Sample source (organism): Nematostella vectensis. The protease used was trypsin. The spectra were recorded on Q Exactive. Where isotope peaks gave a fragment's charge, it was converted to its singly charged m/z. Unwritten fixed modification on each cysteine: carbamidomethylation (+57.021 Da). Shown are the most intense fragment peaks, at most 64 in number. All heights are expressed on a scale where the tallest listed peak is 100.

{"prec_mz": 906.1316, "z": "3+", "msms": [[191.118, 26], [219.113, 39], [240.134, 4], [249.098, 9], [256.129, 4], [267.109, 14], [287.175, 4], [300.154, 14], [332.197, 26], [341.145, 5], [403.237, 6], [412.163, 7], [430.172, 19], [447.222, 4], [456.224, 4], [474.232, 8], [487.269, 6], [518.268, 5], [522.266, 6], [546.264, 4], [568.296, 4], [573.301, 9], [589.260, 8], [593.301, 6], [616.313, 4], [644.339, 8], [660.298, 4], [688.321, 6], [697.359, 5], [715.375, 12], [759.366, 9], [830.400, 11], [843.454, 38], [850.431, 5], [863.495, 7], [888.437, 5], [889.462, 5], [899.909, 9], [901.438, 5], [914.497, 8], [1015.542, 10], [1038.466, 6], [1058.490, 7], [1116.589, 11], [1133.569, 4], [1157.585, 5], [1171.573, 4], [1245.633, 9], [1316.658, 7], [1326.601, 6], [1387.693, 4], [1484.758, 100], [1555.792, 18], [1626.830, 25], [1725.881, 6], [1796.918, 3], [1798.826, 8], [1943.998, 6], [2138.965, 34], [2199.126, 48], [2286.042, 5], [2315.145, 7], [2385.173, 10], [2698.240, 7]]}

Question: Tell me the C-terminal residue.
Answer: It is lysine (K).

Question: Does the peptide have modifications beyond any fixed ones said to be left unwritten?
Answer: No.

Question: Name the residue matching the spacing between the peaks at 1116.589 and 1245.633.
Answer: Gap 129.044: glutamate (E), residue mass 129.043.

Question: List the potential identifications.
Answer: AFLADPSAFAVAAPAAETTAPAAAEEKK
How sure: almost certain
Could also be: none close

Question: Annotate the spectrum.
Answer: {"191.118": "a2", "219.113": "b2", "240.134": "int AAP", "256.129": "int PSA", "300.154": "int LAD", "332.197": "b3", "403.237": "b4", "447.222": "int FLAD", "474.232": "int PSAFA", "518.268": "b5", "573.301": "int PSAFAV", "843.454": "y8", "914.497": "y9", "1015.542": "y10", "1116.589": "y11", "1157.585": "y24++", "1245.633": "y12", "1316.658": "y13", "1387.693": "y14", "1484.758": "y15", "1555.792": "y16", "1626.830": "y17", "1725.881": "y18", "1796.918": "y19", "1943.998": "y20", "2199.126": "y23", "2385.173": "y25"}